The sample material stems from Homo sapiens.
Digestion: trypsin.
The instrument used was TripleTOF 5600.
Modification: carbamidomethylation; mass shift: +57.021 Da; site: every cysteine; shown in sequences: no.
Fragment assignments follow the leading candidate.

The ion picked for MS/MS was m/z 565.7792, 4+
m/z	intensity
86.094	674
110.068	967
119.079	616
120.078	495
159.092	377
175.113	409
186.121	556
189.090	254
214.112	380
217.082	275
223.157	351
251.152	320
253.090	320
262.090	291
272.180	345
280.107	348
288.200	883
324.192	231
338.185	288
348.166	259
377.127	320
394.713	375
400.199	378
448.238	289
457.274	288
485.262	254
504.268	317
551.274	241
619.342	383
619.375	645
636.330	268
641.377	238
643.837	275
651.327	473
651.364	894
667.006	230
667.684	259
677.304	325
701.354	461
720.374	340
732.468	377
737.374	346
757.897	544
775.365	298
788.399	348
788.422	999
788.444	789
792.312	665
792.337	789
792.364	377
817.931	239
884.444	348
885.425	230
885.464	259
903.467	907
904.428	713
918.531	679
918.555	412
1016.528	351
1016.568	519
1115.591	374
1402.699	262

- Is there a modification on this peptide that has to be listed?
  Negative.

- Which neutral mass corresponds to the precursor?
  2259.088 Da, from (m/z − 1.00728) × 4.

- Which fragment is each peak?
  288.200  y2+
504.268  y4+
651.364  y5+
788.399  y6+
394.713  y6++
1016.528  y8+
1115.591  y9+
643.837  y11++
701.354  y12++
757.897  y13++
551.274  y14+++
667.006  y17+++
262.090  b2+
885.425  y7-H2O+
338.185  internal-SLH
86.094  imm L/I
120.078  imm F

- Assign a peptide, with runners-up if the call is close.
  TCFSLHLDGNVLDHFSELR, almost certain, 99%

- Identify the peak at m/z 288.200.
  m/z 288.200, ion y2+, the last 2 residues (LR), charge 1+.